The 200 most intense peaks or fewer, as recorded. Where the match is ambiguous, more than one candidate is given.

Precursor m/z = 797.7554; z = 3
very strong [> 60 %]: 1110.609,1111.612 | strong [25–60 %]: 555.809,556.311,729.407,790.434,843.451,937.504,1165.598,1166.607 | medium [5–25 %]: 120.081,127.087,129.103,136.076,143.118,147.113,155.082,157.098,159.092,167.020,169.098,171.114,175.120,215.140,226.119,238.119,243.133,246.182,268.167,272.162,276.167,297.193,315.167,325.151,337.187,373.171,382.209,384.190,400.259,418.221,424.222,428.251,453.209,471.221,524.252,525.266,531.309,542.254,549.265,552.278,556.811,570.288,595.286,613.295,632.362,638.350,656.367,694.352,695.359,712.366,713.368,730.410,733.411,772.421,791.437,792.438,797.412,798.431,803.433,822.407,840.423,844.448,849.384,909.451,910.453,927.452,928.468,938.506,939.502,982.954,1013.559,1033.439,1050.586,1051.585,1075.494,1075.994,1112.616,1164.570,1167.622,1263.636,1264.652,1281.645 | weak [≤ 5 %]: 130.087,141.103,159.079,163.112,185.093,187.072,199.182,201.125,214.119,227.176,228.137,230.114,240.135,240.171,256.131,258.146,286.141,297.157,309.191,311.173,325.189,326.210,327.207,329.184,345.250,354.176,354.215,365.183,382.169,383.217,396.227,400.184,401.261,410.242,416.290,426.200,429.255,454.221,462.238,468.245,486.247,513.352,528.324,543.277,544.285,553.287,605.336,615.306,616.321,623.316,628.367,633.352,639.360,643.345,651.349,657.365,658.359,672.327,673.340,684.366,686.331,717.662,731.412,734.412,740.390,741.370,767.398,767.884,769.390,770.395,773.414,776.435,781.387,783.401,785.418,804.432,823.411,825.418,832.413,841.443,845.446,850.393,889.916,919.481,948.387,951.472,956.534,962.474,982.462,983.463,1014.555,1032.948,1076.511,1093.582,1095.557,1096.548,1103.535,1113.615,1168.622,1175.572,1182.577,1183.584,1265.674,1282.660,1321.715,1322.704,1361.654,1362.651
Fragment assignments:
  175.120 y1 +R
  418.221 y3 +GW
  531.309 y4 +L
  632.362 y5 +T
  729.407 y6 +P
  843.451 y7 +N
  956.534 y8 +L
  1013.559 y9 +G
  1110.609 y10 +P
  555.809 y10(2+)
  605.336 y11(2+) +V
  214.119 b3 +GGV
  400.184 b5 +GE
  471.221 b6 +A
  542.254 b7 +A
  613.295 b8 +A
  712.366 b9 +V
  769.390 b10 +G
  840.423 b11 +A
  927.452 b12 +S
  1095.557 b14 +PA
  1182.577 b15 +S
  1281.645 b16 +V
  1093.582 y10-NH3
  803.433 y16-NH3(2+)
  382.169 b5-H2O
  453.209 b6-H2O
  524.252 b7-H2O
  595.286 b8-H2O
  694.352 b9-H2O
  822.407 b11-H2O
  909.451 b12-H2O
  1164.570 b15-H2O
  1263.636 b16-H2O
  684.366 a9
  127.087 internal-PG-CO
  129.103 internal-GV-CO
  141.103 internal-PA-CO
  143.118 internal-AV-CO
  155.082 internal-PG
  157.098 internal-GV
  159.079 internal-AS
  169.098 internal-PA
  171.114 internal-AV
  185.093 internal-SP
  187.072 internal-GE
  215.140 internal-TL
  228.137 internal-LN
  238.119 internal-ASP-H2O
  240.135 internal-ASV-H2O
  256.131 internal-ASP
  258.146 internal-ASV
  268.167 internal-PGL
  272.162 internal-TLG
  286.141 internal-VGE
  315.167 internal-VGAS
  325.189 internal-LNP
  382.209 internal-PGLN
  159.092 immonium W
  556.311 y10(2+) iso1
  556.811 y10(2+) iso2
  695.359 b9-H2O iso1
  713.368 b9 iso1
  730.410 y6 iso1
  731.412 y6 iso2
  770.395 b10 iso1
  823.411 b11-H2O iso1
  844.448 y7 iso1
  845.446 y7 iso2
  910.453 b12-H2O iso1
  1014.555 y9 iso1
  1111.612 y10 iso1
  1112.616 y10 iso2
  1113.615 y10 iso3
  1183.584 b15 iso1
Ranked matches:
  GGVGEAAAVGASPASVPGLNPTLGWR: firm
Monoisotopic mass: 2390.2343 Da; Intensity explained: 54%; Bonds covered: 20 of 25; Residues whose order the peaks leave open: G1-V3, G4-E5, P13-A14, G24-W25

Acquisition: Sample source (organism): Homo sapiens. Digestion of the proteins employed trypsin. The spectra were recorded with HCD fragmentation.